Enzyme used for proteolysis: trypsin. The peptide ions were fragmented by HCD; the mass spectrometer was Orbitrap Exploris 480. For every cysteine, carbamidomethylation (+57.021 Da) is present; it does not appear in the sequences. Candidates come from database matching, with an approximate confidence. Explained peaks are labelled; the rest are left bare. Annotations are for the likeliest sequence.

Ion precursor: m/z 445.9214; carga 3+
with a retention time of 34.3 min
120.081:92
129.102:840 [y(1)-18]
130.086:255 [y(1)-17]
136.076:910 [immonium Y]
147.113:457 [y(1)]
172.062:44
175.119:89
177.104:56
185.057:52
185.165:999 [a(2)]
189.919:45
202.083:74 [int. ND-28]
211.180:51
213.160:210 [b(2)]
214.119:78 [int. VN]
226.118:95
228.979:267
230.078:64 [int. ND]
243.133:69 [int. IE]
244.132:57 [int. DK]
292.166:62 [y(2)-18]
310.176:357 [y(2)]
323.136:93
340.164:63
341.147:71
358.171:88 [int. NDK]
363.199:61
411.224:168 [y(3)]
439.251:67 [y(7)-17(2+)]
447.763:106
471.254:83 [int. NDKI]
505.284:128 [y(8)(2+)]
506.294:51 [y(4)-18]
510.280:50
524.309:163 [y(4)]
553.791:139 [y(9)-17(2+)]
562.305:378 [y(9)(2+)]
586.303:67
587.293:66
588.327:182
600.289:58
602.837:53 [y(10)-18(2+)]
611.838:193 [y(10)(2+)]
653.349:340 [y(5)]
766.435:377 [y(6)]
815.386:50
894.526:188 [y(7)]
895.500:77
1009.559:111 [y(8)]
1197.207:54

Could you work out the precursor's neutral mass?
The calculation (m/z − 1.00728) × 3 returns 1334.742 Da.

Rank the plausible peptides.
  LVNDKIELTYK (prob. 99%)

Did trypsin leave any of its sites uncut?
The number of missed sites is 1: after K5.

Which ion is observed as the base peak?
mz=185.165; ion=a(2); description=the first 2 residues (LV), charge 1+, minus CO

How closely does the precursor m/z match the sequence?
Theoretical m/z 445.9221; mass error -1.6 ppm.

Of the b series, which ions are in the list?
b2.